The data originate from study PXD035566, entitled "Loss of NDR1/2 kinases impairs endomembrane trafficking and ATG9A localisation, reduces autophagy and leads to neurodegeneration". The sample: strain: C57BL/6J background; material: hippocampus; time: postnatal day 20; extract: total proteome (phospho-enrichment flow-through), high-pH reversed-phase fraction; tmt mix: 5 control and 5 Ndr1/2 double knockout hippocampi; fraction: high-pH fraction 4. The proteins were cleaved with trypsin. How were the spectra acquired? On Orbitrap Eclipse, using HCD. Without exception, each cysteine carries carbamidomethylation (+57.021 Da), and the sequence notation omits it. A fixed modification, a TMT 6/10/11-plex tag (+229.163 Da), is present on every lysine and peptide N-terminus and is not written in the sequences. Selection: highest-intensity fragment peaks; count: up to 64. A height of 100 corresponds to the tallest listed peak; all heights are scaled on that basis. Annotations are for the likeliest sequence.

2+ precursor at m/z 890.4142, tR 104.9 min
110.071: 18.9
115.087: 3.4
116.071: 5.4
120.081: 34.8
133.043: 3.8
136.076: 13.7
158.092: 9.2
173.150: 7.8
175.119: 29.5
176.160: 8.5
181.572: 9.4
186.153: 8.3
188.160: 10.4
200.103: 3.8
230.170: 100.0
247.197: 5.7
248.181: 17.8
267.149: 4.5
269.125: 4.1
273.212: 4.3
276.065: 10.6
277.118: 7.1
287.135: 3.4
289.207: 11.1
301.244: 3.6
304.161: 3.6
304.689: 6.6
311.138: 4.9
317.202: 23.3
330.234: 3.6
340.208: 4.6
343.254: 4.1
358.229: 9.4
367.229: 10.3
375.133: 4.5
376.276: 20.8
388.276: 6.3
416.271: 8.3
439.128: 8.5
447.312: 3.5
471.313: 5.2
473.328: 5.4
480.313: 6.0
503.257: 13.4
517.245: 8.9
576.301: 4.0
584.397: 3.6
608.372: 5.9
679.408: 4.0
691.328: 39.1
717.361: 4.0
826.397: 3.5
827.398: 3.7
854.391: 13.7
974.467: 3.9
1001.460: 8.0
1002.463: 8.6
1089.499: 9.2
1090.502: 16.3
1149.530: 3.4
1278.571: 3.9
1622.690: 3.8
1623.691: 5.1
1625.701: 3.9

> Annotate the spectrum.
y1 +R 175.12, y2 +E 304.16, y4 +AQ 503.26, y8 1089.50, b1 +S 317.20, b2 +V 416.27, b3 +C 576.30, b4 +D 691.33, b5 +Y 854.39, b6 +F 1001.46, y1-NH3 158.09, y2-NH3 287.14, a1 289.21, a2 388.28, a5 826.40, int VCD 375.13, int CDY 439.13, immonium F 120.08, immonium C(cam) 133.04, immonium Y 136.08, intact tag 230.17, b6 M+1 1002.46

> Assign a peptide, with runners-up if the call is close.
1) SVCDYFFEAQER (prob. 0.99)

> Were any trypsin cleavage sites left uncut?
No, none.

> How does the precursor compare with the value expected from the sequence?
Theoretical m/z = 890.4141, thus error = +0.1 ppm.

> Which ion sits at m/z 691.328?
The peak at m/z 691.328 is the ion b4, which here means the first 4 residues (SVCD), charge 1+.